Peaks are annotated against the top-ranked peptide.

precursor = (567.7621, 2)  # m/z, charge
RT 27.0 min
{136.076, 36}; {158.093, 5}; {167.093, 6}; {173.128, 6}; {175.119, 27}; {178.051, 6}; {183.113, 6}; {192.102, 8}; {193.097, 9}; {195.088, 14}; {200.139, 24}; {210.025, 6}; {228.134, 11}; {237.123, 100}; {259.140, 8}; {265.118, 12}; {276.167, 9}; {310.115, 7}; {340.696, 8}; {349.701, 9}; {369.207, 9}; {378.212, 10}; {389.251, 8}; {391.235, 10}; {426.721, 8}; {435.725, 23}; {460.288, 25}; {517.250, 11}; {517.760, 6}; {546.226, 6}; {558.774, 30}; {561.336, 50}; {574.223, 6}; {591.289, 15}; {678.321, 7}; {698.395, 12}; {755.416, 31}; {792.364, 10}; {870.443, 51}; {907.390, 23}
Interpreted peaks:
- 175.119: y1 +R
- 591.289: y5
- 678.321: y6 +S
- 792.364: y7 +N
- 907.390: y8 +D
- 228.134: b2 +NL
- 158.093: y1-NH3
- 200.139: a2
Leading candidate: NLDNSPFGDR
Confidence: 99%
Mods: none | Molecular formula: C47H71N15O18 | Calculated mass: 1133.5102 Da | Precursor mass error: -0.4 ppm | Explained intensity: 18% | Bond coverage: 5 of 9 | Taxon: Dictyostelium discoideum | Residues whose order the peaks leave open: N1-L2, P6-D9

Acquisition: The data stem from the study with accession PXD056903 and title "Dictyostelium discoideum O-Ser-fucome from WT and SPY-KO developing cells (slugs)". Source species: Dictyostelium discoideum. Sample details: strain: AX3; genotype: wild type; treatment: immunoprecipitation with anti-O-Ser-fucose antibody; extract: anti-FOS immunoprecipitate. The digestion used trypsin. Spectra from Q Exactive Plus, fragmentation method HCD.